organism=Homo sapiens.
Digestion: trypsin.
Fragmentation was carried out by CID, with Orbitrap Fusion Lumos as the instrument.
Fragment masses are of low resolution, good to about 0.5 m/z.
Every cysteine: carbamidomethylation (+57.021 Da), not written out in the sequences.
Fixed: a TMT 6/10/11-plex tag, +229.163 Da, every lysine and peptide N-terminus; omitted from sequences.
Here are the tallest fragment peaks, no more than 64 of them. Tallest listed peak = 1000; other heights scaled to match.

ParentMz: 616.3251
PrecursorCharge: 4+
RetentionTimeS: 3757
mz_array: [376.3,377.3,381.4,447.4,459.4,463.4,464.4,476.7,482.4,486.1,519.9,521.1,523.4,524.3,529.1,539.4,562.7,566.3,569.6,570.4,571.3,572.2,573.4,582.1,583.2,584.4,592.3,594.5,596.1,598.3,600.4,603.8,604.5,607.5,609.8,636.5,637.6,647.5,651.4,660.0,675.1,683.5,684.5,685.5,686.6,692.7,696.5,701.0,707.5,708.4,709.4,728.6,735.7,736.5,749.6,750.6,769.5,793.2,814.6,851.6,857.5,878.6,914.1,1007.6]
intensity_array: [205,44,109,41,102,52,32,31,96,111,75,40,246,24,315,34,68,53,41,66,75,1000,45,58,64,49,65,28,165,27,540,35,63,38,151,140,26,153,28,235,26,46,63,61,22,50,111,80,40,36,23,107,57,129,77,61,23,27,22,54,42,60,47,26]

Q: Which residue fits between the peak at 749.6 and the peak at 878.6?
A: It works out to 129.0, which fits glutamate (E) (residue mass 129.0).

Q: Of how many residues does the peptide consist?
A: Peptide length = 16 residues.

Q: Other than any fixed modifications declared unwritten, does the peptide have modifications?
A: Yes. Modification(s): oxidation on M15.

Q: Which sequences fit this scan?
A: RPYDSDNLQHEELLM[Oxidation]K (confidence 99%)

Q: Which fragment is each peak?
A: 376.3 = y1, 523.4 = y2, 636.5 = y3, 749.6 = y4, 878.6 = y5, 1007.6 = y6, 381.4 = b4^2+, 482.4 = b6^2+, 596.1 = b8^2+, 660.0 = b9^2+, 728.6 = b10^2+, 486.1 = b10^3+, 529.1 = b11^3+, 572.2 = b12^3+, 609.8 = b13^3+, 647.5 = b14^3+, 696.5 = b15^3+, 600.4 = y13-H2O^3+, 377.3 = y1 13C, 524.3 = y2 13C, 637.6 = y3 13C